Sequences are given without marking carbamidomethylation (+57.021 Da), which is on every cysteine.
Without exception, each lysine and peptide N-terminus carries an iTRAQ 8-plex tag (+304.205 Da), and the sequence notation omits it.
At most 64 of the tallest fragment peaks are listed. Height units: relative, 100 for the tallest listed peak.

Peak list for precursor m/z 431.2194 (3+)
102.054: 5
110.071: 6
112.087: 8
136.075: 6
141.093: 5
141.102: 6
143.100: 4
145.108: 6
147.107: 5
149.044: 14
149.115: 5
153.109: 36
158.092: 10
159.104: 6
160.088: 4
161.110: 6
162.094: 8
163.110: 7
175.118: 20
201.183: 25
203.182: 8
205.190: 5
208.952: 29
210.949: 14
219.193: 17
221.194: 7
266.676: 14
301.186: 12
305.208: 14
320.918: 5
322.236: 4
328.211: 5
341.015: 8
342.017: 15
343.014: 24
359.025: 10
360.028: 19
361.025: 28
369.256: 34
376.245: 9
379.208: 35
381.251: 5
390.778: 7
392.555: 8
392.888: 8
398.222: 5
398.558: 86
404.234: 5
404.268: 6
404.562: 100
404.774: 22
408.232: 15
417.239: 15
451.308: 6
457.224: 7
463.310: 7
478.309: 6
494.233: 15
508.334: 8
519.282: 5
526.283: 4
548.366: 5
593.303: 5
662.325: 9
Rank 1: ARS(+79.97)VDFGR
Reliability: 99%
Other contenders: n/a
Molecular formula: C45[13C]7H87N17[15N]O18P
Error: -1.9 ppm
Matched intensity: 28%
Backbone bonds with an ion: 6 of 7
Protein: Uncharacterized protein (PTTT1_LOCUS2433, A0A8J9S1S4)
Order not shown by the fragments: F6-G7
What each peak is:
398.558	parent-H3PO4(3+)
379.208	y(3)
175.118	y(1)
408.232	b(5)-H3PO4(2+)
494.233	y(4)
266.676	b(2)(2+)
301.186	b(3)-H3PO4(2+)
158.092	y(1)-NH3
376.245	b(1)
662.325	y(6)-H3PO4
112.087	immonium R-NH3
457.224	b(5)(2+)
593.303	y(5)

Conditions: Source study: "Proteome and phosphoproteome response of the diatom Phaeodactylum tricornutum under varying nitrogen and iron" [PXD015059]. The biological source of the sample is Phaeodactylum tricornutum. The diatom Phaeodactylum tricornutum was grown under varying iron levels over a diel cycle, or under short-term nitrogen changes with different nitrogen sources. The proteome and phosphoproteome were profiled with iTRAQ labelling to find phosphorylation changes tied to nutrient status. Enzyme: trypsin. The instrument in this experiment was LTQ Orbitrap Velos.